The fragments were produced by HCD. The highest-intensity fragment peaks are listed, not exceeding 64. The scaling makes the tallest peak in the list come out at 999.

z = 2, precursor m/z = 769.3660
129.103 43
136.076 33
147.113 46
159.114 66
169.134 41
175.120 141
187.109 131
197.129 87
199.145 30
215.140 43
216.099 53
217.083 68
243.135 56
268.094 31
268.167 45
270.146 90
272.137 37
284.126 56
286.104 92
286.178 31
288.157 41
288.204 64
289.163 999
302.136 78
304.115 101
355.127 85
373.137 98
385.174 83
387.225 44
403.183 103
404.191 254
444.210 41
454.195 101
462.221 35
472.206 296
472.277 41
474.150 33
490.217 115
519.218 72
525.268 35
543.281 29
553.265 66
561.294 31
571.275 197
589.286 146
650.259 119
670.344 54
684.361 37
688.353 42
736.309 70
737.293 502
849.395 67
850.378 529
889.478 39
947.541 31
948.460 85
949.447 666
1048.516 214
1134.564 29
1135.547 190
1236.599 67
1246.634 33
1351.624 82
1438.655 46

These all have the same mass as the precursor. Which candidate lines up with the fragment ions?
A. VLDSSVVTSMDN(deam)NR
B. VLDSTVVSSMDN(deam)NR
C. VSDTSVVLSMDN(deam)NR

Choose C, VSDTSVVLSMDN(deam)NR.

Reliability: confident, 98%
Fragment annotation: 289.163 -> y2, 949.447 -> y8, 850.378 -> y7, 737.293 -> y6, 472.206 -> b5-H2O, 404.191 -> y3, 1048.516 -> y9, 571.275 -> b6-H2O, 1135.547 -> y10, 589.286 -> b6, 175.120 -> y1, 187.109 -> b2, 650.259 -> y5, 490.217 -> b5, 403.183 -> b4, 304.115 -> int SDT, 286.104 -> int SDT-H2O, 270.146 -> int TSV-H2O, 385.174 -> b4-H2O, 1351.624 -> y12, 302.136 -> b3, 519.218 -> y4, 217.083 -> int DT, 1236.599 -> y11, 159.114 -> a2, 284.126 -> b3-H2O, 670.344 -> b7-H2O, 1438.655 -> y13, 268.167 -> int SVV-H2O, 387.225 -> int TSVV, 688.353 -> b7, 288.157 -> int TSV, 272.137 -> y2-NH3, 462.221 -> a5, 286.178 -> int SVV, 561.294 -> a6, 199.145 -> int VV